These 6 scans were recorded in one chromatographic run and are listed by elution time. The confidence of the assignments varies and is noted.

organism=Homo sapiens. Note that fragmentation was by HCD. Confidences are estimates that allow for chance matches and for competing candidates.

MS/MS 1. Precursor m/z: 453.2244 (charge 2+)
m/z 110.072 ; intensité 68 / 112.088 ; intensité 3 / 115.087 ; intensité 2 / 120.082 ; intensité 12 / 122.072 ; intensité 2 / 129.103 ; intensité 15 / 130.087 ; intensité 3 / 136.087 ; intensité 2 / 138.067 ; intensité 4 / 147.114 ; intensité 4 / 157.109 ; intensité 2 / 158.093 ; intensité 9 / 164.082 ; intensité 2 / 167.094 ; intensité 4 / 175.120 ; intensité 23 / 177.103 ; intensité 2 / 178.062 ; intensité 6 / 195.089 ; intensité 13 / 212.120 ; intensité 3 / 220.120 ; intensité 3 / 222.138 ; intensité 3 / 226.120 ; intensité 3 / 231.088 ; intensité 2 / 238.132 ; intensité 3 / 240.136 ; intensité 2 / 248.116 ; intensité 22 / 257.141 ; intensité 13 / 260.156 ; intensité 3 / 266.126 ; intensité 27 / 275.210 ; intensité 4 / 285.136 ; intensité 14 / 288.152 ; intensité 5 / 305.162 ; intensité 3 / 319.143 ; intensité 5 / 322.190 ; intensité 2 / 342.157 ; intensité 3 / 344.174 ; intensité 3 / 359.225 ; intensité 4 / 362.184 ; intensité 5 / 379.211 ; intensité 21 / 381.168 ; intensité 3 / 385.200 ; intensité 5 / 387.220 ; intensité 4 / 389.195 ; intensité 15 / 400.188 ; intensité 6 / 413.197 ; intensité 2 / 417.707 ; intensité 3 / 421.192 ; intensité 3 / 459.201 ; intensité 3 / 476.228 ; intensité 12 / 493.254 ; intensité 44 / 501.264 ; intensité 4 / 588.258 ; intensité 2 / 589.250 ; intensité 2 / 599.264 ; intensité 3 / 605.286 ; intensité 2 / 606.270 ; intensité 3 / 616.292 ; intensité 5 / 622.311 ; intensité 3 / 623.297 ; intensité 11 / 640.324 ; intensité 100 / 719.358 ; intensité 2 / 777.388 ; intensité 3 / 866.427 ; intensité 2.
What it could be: {"AGHFNGFR": 0.99}
Monoisotopic mass: 904.4304 Da; Precursor error: +4.3 ppm; Cleavages seen: 7 of 7; Protein: Galectin-3-binding protein (LGALS3BP, Q08380)
Annotation:
175.120 y1 +R
322.190 y2 +F
379.211 y3 +G
493.254 y4 +N
640.324 y5 +F
777.388 y6 +H
389.195 y6++
417.707 y7++ +G
266.126 b3 +AGH
413.197 b4 +F
157.109 y1-H2O
158.093 y1-NH3
305.162 y2-NH3
362.184 y3-NH3
476.228 y4-NH3
623.297 y5-NH3
248.116 b3-H2O
238.132 a3
385.200 a4
167.094 int. GH-CO
195.089 int. GH
257.141 int. HF-CO
285.136 int. HF
319.143 int. FNG
342.157 int. GHF
110.072 imm(H)
112.088 imm(R-NH3)
120.082 imm(F)

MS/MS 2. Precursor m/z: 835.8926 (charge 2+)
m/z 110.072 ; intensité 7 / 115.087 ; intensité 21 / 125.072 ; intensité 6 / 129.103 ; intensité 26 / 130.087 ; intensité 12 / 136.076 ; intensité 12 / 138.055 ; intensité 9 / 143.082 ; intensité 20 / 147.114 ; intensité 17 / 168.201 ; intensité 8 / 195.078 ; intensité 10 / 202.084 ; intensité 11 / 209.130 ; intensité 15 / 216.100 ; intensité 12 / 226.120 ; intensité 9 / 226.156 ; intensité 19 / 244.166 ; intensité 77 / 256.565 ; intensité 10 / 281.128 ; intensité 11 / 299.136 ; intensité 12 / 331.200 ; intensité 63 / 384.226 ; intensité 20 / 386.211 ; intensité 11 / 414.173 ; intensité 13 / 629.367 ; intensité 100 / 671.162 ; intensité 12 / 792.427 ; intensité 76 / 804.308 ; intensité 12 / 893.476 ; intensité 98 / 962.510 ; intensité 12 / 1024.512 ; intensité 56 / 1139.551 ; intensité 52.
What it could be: {"AASSNTDMTYGGLASPK": 0.99}
Monoisotopic mass: 1669.7618 Da; Precursor error: +5.3 ppm; Cleavages seen: 9 of 16; Protein: E3 ubiquitin-protein ligase MYCBP2 (MYCBP2, O75592)
Annotation:
147.114 y1 +K
244.166 y2 +P
331.200 y3 +S
629.367 y7
792.427 y8 +Y
893.476 y9 +T
1024.512 y10 +M
1139.551 y11 +D
143.082 b2 +AA
129.103 y1-H2O
130.087 y1-NH3
226.156 y2-H2O
384.226 y4-H2O
125.072 b2-H2O
299.136 b4-H2O
115.087 a2
202.084 int. SN
216.100 int. NT
136.076 imm(Y)

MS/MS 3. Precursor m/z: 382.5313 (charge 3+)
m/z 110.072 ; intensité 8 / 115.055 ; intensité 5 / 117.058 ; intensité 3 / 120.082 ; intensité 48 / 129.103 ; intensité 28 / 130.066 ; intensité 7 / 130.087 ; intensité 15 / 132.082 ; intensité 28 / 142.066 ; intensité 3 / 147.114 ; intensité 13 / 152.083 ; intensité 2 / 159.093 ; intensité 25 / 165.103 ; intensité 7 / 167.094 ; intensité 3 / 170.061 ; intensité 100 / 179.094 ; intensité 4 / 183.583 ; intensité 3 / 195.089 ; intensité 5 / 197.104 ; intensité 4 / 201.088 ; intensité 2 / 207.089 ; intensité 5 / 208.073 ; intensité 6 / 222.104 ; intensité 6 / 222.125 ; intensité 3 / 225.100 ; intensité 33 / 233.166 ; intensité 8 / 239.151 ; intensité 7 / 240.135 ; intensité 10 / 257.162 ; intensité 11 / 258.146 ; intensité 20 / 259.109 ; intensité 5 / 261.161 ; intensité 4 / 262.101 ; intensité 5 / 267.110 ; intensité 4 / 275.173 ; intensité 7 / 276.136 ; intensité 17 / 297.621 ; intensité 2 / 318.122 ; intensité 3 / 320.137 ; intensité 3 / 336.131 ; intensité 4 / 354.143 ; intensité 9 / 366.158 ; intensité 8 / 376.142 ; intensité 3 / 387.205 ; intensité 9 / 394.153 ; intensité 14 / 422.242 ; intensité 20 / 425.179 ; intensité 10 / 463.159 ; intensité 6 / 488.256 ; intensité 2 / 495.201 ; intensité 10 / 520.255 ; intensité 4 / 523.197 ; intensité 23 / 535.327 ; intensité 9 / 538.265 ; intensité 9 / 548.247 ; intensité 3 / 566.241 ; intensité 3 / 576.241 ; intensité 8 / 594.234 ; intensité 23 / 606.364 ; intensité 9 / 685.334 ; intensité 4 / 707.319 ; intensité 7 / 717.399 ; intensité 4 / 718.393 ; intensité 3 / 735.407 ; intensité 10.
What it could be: {"WSHEALFQK": 0.99}
Monoisotopic mass: 1144.5665 Da; Precursor error: +4.8 ppm; Cleavages seen: 6 of 8; Protein: Galectin-3-binding protein (LGALS3BP, Q08380)
Annotation:
147.114 y1 +K
275.173 y2 +Q
422.242 y3 +F
535.327 y4 +L
606.364 y5 +A
735.407 y6 +E
129.103 y1-H2O
130.087 y1-NH3
257.162 y2-H2O
258.146 y2-NH3
717.399 y6-H2O
336.131 int. SHE-H2O
354.143 int. SHE
425.179 int. SHEA
110.072 imm(H)
120.082 imm(F)
159.093 imm(W)

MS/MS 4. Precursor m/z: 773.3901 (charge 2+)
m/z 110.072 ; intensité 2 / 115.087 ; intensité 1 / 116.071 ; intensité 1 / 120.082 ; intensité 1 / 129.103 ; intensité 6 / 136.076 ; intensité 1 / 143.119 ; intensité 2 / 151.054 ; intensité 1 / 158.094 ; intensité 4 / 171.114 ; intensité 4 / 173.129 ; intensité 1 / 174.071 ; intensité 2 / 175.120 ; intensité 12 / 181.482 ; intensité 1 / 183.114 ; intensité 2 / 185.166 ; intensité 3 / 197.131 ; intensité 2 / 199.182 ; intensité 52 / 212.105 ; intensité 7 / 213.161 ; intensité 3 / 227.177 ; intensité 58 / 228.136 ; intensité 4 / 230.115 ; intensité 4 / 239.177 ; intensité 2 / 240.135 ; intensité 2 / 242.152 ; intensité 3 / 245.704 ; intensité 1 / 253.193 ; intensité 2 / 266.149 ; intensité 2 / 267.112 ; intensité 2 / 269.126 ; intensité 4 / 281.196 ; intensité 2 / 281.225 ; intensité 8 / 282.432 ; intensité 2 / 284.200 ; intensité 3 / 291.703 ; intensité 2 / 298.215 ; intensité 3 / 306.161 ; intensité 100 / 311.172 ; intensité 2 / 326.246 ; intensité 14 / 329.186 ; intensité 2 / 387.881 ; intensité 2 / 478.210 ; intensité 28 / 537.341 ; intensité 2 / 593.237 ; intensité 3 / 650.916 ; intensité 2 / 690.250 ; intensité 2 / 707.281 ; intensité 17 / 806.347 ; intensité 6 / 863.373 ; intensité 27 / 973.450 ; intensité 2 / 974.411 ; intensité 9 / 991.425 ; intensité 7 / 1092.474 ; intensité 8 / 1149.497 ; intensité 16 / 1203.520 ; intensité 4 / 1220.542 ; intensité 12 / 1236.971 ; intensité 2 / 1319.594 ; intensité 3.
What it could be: {"LLVAGTQGVNDGDMR": 0.99}
Monoisotopic mass: 1544.7617 Da; Precursor error: +2.6 ppm; Cleavages seen: 12 of 14; Protein: Galectin-3-binding protein (LGALS3BP, Q08380)
Annotation:
175.120 y1 +R
306.161 y2 +M
478.210 y4 +GD
593.237 y5 +D
707.281 y6 +N
806.347 y7 +V
863.373 y8 +G
991.425 y9 +Q
1092.474 y10 +T
1149.497 y11 +G
1220.542 y12 +A
1319.594 y13 +V
227.177 b2 +LL
326.246 b3 +V
158.094 y1-NH3
690.250 y6-NH3
974.411 y9-NH3
1203.520 y12-NH3
537.341 b6-H2O
199.182 a2
143.119 int. VA-CO
171.114 int. VA
185.166 int. LV-CO
212.105 int. TQ-H2O
213.161 int. LV
228.136 int. VAG
230.115 int. TQ
284.200 int. LVA
329.186 int. VAGT

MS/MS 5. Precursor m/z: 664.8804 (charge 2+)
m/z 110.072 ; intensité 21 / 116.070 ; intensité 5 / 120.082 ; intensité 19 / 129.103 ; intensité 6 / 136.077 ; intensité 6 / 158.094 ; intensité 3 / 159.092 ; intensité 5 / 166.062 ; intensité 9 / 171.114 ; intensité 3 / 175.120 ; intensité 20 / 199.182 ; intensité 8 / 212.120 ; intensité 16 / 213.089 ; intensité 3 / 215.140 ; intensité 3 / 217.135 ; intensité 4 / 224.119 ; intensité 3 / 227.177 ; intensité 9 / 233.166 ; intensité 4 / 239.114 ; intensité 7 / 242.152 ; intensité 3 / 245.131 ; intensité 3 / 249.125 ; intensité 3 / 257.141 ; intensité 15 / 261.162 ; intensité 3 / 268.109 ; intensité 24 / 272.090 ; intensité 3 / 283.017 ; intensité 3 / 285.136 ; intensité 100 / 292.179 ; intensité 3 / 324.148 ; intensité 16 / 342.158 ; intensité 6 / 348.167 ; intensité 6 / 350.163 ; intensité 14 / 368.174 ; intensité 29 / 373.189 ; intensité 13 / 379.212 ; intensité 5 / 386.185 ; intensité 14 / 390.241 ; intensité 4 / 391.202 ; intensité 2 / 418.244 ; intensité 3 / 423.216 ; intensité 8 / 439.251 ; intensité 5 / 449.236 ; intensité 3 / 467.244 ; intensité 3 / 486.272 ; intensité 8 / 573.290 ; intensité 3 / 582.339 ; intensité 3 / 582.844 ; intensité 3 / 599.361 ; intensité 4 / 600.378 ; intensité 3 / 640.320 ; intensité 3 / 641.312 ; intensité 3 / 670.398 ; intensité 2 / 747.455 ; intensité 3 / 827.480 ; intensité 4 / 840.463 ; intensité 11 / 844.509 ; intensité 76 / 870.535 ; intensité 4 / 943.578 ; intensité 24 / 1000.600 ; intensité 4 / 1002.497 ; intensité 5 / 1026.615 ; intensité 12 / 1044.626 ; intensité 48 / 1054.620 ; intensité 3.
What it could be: {"FHTVPFQLLAR": 0.99}
Monoisotopic mass: 1327.7401 Da; Precursor error: +4.6 ppm; Cleavages seen: 5 of 10; Protein: Galectin-3-binding protein (LGALS3BP, Q08380)
Annotation:
175.120 y1 +R
747.455 y6
844.509 y7 +P
943.578 y8 +V
1044.626 y9 +T
285.136 b2 +FH
386.185 b3 +T
158.094 y1-NH3
827.480 y7-NH3
1026.615 y9-H2O
582.339 y10-H2O++
368.174 b3-H2O
467.244 b4-H2O
257.141 a2
199.182 int. LL-CO
217.135 int. PF-CO
227.177 int. LL
239.114 int. HT
242.152 int. QL
245.131 int. PF
373.189 int. PFQ
486.272 int. PFQL
599.361 int. PFQLL
670.398 int. PFQLLA
110.072 imm(H)
120.082 imm(F)
582.844 y10-H2O++ isotope

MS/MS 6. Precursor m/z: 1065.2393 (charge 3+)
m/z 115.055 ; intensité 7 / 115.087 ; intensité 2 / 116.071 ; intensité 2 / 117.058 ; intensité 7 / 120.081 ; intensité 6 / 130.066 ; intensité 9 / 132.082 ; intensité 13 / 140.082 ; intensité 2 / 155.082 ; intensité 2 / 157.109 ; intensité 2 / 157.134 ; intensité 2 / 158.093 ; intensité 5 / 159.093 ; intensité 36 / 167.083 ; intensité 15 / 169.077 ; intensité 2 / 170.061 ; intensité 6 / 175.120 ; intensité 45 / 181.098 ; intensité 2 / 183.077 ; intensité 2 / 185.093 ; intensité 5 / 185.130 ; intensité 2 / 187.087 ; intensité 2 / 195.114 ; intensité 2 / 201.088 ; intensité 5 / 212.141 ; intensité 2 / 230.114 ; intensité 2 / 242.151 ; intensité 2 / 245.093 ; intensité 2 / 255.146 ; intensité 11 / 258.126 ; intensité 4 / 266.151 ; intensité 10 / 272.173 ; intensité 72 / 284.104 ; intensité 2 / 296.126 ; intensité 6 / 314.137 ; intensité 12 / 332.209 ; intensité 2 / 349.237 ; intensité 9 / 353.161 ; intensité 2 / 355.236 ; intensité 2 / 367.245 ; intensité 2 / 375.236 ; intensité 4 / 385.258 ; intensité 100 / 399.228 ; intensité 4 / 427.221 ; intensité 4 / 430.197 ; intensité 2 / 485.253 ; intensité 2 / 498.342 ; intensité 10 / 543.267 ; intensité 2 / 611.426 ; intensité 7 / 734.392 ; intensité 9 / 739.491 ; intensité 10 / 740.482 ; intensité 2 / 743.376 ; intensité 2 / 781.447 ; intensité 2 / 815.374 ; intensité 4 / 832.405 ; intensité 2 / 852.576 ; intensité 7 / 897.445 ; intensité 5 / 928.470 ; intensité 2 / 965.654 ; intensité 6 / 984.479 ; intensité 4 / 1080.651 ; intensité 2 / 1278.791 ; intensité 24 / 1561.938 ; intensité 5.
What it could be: {"LAWNFEALTQ(+0.98)AEAWPSVPTDLLQLLLPR": 0.80, "LAWNFEALTQAEAWPSVPTDLLQLLLPR with an M+1 precursor": 0.05}
Protein: Galectin-3-binding protein (LGALS3BP, Q08380)
Annotation, taking the likeliest candidate:
175.120 y1 +R
272.173 y2 +P
385.258 y3 +L
498.342 y4 +L
611.426 y5 +L
739.491 y6 +Q
852.576 y7 +L
965.654 y8 +L
1278.791 y11 +PTD
1561.938 y14 +PSV
185.130 b2 +LA
485.253 b4 +WN
832.405 b7 +FEA
157.109 y1-H2O
158.093 y1-NH3
255.146 y2-NH3
367.245 y3-H2O
815.374 b7-NH3
928.470 b8-NH3
157.134 a2
167.083 int. PS-H2O
183.077 int. EA-H2O
185.093 int. PS
201.088 int. EA
242.151 int. LQ
258.126 int. AW
296.126 int. PTD-H2O
314.137 int. PTD
355.236 int. LLQ
427.221 int. PTDL
120.081 imm(F)
159.093 imm(W)